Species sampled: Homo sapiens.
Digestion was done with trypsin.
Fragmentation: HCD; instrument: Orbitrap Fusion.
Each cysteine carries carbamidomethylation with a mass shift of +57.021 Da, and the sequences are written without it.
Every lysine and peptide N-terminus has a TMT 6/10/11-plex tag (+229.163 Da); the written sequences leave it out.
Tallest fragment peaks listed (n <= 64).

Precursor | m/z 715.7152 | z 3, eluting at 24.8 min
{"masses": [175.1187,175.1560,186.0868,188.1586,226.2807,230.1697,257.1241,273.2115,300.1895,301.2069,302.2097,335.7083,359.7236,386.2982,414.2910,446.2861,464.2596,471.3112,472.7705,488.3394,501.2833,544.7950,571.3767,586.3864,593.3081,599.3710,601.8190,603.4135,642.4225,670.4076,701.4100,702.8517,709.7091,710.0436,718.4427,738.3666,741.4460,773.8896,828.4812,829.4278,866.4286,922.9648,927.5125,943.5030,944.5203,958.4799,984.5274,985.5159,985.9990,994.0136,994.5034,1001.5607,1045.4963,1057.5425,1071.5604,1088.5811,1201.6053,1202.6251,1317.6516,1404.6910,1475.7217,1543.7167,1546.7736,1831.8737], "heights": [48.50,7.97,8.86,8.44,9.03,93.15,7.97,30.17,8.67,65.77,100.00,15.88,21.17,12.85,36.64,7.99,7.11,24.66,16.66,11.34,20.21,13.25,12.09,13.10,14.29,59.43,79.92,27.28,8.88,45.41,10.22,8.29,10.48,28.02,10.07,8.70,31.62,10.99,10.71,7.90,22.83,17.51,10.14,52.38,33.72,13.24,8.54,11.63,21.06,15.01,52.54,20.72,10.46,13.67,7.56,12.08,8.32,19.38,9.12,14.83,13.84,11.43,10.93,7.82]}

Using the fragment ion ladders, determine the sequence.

The precursor, m/z 715.7152 with charge state 3+, has neutral mass 2144.124 Da.

Starting from water plus a proton (19.018), the y series reads from the C-terminus:
y1 175.1187: +156.1009 = R
y3 603.4135: +428.2948 = a gap that may be A + K(+229.16) (this step gives no order)
y4 718.4427: +115.0292 = D
y6 944.5203: +226.0776 = a gap that may be E + P (this step gives no order)
y7 1001.5607: +57.0404 = G
y8 1088.5811: +87.0204 = S
y9 1202.6251: +114.0440 = N
y10 1317.6516: +115.0265 = D
y11 1404.6910: +87.0394 = S
y12 1475.7217: +71.0307 = A
y13 1546.7736: +71.0519 = A
Mass difference, last y ion to MH+: 598.36 = residues left unassigned

From a start of one proton (1.007), the b ions read from the N-terminal end:
b1 301.2069: +300.1996 = A with the terminal +229.16
b2 414.2910: +113.0841 = L/I
b3 471.3112: +57.0202 = G
b4 599.3710: +128.0598 = Q
b5 670.4076: +71.0366 = A
b6 741.4460: +71.0384 = A
b7 828.4812: +87.0352 = S
b8 943.5030: +115.0218 = D
b9 1057.5425: +114.0395 = N
b11 1201.6053: +144.0628 = a gap that may be G + S (this step gives no order)

Result: ALGQAASDNSG<226.0776>D<428.2948>R, incomplete where a mass is shown. I and L are not distinguished.

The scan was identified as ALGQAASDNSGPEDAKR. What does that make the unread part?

PE accounts for the 226.0776 gap (calc. 226.095).
AK[TMT6plex] accounts for the 428.2948 gap (calc. 428.295).
Calculated mass 2144.123 Da; observed 2144.124 Da.

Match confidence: high, 99%
Fragment annotation:
| m/z | ion |
|---|---|
| 175.1187 | y1 |
| 186.0868 | int. GQ |
| 230.1697 | tag ion |
| 257.1241 | int. GQA |
| 273.2115 | a1 |
| 301.2069 | b1 |
| 302.2097 | y3++ |
| 359.7236 | y4++ |
| 386.2982 | a2 |
| 414.2910 | b2 |
| 464.2596 | y6-NH3++ |
| 471.3112 | b3 |
| 472.7705 | y6++ |
| 501.2833 | y7++ |
| 544.7950 | y8++ |
| 571.3767 | a4 |
| 586.3864 | y3-NH3 |
| 593.3081 | y9-NH3++ |
| 599.3710 | b4 |
| 601.8190 | y9++ |
| 603.4135 | y3 |
| 670.4076 | b5 |
| 701.4100 | y4-NH3 |
| 702.8517 | y11++ |
| 709.7091 | prec-H2O+++ |
| 710.0436 | prec-NH3+++ |
| 718.4427 | y4 |
| 738.3666 | y12++ |
| 741.4460 | b6 |
| 773.8896 | y13++ |
| 828.4812 | b7 |
| 866.4286 | y15++ |
| 922.9648 | y16++ |
| 927.5125 | y6-NH3 |
| 943.5030 | b8 |
| 944.5203 | y6 |
| 984.5274 | y7-NH3 |
| 985.9990 | b16++ |
| 1001.5607 | y7 |
| 1057.5425 | b9 |
| 1071.5604 | y8-NH3 |
| 1088.5811 | y8 |
| 1201.6053 | b11 |
| 1202.6251 | y9 |
| 1317.6516 | y10 |
| 1404.6910 | y11 |
| 1475.7217 | y12 |
| 1546.7736 | y13 |